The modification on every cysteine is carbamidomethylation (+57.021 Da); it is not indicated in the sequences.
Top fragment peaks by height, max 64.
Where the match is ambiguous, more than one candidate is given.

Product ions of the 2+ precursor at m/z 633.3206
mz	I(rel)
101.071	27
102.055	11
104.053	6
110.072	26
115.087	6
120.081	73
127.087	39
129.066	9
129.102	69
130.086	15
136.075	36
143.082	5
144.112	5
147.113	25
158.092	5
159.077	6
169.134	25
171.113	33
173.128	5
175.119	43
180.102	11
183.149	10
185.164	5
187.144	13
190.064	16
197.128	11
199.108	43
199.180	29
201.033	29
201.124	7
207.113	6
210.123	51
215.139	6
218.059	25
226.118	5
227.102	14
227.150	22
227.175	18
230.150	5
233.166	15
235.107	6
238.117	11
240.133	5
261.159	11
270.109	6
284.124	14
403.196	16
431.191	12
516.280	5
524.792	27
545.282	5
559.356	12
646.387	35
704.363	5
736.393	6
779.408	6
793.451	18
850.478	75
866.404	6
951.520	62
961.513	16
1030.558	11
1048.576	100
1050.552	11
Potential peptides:
#1 GCPTGFSSLIAR | near certain, 99%
Calculated mass: 1264.6234 Da | Precursor mass error: +2.6 ppm | Explained intensity: 41% | Cleavages seen: 7 of 11 | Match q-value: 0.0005
Annotation: y10 = 1048.58, y8 = 850.48, immonium F = 120.08, y9 = 951.52, y1 = 175.12, y6 = 646.39, y10 2+ = 524.79, b2 = 218.06, y7 = 793.45, a2 = 190.06, PTGF internal = 403.20, y5 = 559.36, y10-H2O = 1030.56, y10-NH3 2+ = 516.28, y1-NH3 = 158.09

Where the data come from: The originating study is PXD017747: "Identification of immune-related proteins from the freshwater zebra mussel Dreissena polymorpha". The biological source of the sample is Dreissena polymorpha. The study looks for immune proteins of the zebra mussel Dreissena polymorpha by exposing pooled hemolymph ex vivo for 4 h to the protozoan Cryptosporidium parvum or to RNA poly I:C (a virus mimic), against unexposed controls. Hemocytes and plasma were analysed separately by label-free shotgun proteomics, with five replicates per condition and compartment. Cleavage enzyme: trypsin. Measured on Q Exactive HF.